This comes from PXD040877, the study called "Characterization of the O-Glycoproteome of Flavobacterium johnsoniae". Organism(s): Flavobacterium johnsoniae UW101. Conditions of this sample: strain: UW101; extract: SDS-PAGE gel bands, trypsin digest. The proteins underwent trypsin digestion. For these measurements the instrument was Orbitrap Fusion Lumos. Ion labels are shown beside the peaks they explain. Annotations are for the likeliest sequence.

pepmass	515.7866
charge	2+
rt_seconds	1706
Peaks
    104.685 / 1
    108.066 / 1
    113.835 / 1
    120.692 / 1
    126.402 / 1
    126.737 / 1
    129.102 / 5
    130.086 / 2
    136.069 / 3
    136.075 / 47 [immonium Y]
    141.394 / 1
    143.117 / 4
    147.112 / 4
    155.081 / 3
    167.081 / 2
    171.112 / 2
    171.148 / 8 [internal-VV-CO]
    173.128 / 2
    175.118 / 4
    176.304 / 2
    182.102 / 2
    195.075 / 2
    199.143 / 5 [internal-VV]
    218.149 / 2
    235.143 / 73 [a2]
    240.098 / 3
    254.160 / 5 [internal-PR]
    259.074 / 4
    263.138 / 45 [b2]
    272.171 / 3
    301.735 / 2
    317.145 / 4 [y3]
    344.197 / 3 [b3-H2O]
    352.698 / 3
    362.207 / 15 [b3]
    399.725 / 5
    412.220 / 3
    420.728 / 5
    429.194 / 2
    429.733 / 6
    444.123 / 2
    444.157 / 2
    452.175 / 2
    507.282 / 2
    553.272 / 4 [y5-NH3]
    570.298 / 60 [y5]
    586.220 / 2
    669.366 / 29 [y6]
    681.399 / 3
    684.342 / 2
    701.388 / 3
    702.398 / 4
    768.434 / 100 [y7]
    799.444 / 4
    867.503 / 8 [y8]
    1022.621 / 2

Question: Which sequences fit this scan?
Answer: YVVVPRPNS (99%)

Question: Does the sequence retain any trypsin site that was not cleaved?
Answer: None present.

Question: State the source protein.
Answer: GldM (gldM, A5FIT0), residues 317 to 325.